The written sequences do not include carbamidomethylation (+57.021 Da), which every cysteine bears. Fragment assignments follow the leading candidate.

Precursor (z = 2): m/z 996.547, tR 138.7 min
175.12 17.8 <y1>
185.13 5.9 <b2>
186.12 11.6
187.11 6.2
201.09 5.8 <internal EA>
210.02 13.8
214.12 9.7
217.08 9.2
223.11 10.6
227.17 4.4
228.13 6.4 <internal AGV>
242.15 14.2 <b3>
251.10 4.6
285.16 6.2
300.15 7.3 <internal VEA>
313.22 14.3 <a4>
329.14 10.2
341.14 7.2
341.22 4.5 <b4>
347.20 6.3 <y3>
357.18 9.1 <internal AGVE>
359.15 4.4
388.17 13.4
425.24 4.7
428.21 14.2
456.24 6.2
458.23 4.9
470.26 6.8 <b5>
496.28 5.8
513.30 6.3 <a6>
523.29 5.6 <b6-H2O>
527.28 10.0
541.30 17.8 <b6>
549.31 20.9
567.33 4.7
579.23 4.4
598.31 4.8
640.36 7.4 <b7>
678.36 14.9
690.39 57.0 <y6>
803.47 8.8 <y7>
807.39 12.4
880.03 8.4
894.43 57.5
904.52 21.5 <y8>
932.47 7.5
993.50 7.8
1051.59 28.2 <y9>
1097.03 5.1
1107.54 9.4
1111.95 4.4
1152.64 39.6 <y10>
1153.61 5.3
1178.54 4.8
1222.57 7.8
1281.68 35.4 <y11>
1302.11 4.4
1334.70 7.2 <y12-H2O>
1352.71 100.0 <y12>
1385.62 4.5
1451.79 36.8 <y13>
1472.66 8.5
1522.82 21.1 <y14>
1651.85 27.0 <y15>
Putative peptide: LAGVEAVAETFTIPFVATR (high, 99%)
Modified residues: none
Formula: C92H146N22O27
Calculated monoisotopic mass: 1991.0728 Da
Explained intensity: 59%
Bonds covered: 14 of 18
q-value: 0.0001
Precursor neutral mass: 1991.079 Da
Stretches of unproven order: L1-A2, P14-V16, A17-T18

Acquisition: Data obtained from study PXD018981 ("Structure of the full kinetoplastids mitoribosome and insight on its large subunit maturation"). The study's record names Leishmania tarentolae and Trypanosoma cruzi cruzi. Protein cleavage by trypsin. Instrument: Q Exactive.